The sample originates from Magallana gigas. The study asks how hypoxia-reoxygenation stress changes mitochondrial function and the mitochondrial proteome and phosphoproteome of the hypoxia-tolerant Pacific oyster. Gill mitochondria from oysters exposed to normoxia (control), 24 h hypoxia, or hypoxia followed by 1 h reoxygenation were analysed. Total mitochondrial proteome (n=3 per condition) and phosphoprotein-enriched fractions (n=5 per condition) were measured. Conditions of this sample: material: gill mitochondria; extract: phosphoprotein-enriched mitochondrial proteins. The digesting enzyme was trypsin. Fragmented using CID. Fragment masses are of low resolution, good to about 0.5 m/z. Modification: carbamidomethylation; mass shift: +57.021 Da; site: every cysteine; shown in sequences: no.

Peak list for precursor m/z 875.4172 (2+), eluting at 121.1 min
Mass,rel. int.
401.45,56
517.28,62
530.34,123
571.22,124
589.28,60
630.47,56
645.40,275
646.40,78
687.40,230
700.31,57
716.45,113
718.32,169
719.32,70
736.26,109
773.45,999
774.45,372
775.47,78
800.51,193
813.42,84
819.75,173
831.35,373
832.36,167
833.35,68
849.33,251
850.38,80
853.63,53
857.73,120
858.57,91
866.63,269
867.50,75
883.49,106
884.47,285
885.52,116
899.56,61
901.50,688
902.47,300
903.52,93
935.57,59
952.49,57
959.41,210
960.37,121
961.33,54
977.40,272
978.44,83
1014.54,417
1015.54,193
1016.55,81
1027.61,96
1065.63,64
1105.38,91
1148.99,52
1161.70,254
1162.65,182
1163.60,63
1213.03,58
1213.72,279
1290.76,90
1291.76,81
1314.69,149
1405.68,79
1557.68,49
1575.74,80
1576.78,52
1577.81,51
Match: GTGEDEFIQGADELIR, 0.99
Chemical formula: C74H116N20O29 | Monoisotopic mass: 1748.8217 Da | Error: -1.1 ppm | Bonds covered: 11 of 15 | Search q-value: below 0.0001 | Organism: Magallana gigas | Neutral mass: 1748.820 Da
Fragment matches: y3 (401.45) | y4 (530.34) | b6-H2O (571.22) | b6 (589.28) | y5 (645.40) | y5 M+1 (646.40) | y6 (716.45) | b7-H2O (718.32) | b7 (736.26) | y7 (773.45) | y7 M+1 (774.45) | b8-H2O (831.35) | b8-H2O M+1 (832.36) | b8 (849.33) | b8 M+1 (850.38) | p-H2O++ (866.63) | y8-H2O (883.49) | y8-NH3 (884.47) | y8-NH3 M+1 (885.52) | y8 (901.50) | y8 M+1 (902.47) | b9-H2O (959.41) | b9 (977.40) | b9 M+1 (978.44) | y9 (1014.54) | y9 M+1 (1015.54) | b11 (1105.38) | y10 (1161.70) | y10 M+1 (1162.65) | y11 (1290.76) | y11 M+1 (1291.76) | y12 (1405.68) | b15-H2O (1557.68) | b15 (1575.74) | b15 M+1 (1576.78)